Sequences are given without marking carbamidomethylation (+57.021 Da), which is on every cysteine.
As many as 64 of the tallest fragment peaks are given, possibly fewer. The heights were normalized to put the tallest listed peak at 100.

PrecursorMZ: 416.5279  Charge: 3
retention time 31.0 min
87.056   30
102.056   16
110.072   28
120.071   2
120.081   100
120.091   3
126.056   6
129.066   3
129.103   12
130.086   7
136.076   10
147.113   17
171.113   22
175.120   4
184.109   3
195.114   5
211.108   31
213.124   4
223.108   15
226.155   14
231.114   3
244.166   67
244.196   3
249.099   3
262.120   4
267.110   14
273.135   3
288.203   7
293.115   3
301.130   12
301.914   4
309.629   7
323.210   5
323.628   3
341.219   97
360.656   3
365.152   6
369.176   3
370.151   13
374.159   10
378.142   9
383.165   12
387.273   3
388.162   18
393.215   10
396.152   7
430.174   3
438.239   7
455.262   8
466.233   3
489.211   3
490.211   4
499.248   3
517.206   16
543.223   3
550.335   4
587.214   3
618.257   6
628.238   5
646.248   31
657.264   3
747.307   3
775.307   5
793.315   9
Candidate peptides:
1. SYHEEFNPPK: near certain, 99%
Error: +0.0 ppm | Backbone bonds with an ion: 7 of 9 | Source protein: Adenylate kinase 2, mitochondrial (AK2, P54819) | Taxon: Homo sapiens | Observed mass: 1246.562 Da
Matched peaks: immonium N = 87.056, immonium E = 102.056, immonium H = 110.072, immonium F = 120.081, y1-H2O = 129.103, y1-NH3 = 130.086, immonium Y = 136.076, y1 = 147.113, y3^2+ = 171.113, internal-PP = 195.114, a2 = 223.108, y2-H2O = 226.155, y2 = 244.166, internal-HE-H2O = 249.099, internal-FN = 262.120, internal-HE = 267.110, internal-YH-CO = 273.135, internal-YH = 301.130, y3-H2O = 323.210, b5^2+ = 323.628, y3 = 341.219, b3-H2O = 370.151, internal-HEE-H2O = 378.142, b3 = 388.162, internal-HEE = 396.152, internal-YHE = 430.174, y4-NH3 = 438.239, y4 = 455.262, a4 = 489.211, b4 = 517.206, internal-HEEF = 543.223, a5 = 618.257, b5-H2O = 628.238, b5 = 646.248, b6-H2O = 775.307, b6 = 793.315

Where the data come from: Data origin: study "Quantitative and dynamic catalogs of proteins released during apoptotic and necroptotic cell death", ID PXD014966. In terms of species, the sample is from Homo sapiens. The proteins were cleaved with trypsin. Ions fragmented via HCD.